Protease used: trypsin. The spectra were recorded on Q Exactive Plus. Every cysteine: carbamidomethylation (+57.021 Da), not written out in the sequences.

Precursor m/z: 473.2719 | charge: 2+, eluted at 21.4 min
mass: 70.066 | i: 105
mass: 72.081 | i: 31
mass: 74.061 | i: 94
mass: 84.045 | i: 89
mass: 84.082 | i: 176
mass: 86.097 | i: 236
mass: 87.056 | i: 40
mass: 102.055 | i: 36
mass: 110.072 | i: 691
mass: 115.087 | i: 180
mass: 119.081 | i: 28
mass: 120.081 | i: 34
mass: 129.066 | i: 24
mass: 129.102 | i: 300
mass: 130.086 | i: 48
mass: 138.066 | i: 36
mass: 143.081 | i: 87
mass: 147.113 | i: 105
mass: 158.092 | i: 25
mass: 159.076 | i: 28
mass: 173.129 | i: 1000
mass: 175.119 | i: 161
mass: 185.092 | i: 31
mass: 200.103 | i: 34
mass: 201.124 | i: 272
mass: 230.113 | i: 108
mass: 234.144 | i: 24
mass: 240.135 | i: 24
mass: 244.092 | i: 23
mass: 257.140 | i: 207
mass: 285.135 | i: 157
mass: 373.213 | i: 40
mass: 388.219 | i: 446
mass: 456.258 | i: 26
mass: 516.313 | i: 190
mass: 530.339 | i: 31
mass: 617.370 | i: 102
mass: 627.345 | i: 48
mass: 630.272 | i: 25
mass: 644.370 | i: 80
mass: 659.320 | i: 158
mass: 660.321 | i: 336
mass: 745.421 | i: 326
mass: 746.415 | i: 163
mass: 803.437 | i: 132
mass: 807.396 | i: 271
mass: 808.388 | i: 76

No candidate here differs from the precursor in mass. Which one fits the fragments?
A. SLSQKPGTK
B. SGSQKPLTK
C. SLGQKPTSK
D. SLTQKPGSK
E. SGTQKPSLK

D (SLTQKPGSK).

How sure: 0.99
Identified fragments:
| m/z | ion |
|---|---|
| 147.113 | y1 +K |
| 234.144 | y2 +S |
| 388.219 | y4 +PG |
| 516.313 | y5 +K |
| 644.370 | y6 +Q |
| 745.421 | y7 +T |
| 373.213 | y7^2+ |
| 201.124 | b2 +SL |
| 129.102 | y1-18 |
| 130.086 | y1-17 |
| 627.345 | y6-17 |
| 173.129 | a2 |
| 230.113 | internal TQ |
| 70.066 | imm P |
| 74.061 | imm T |
| 84.045 | imm Q-17 |
| 84.082 | imm K-17 |
| 86.097 | imm L/I |
Probably co-isolated: AAGESNLKR [z=2] - b2 143.081, y1 175.119, b3 200.103, y4 530.339, y5 617.370, y6 746.415, y7 803.437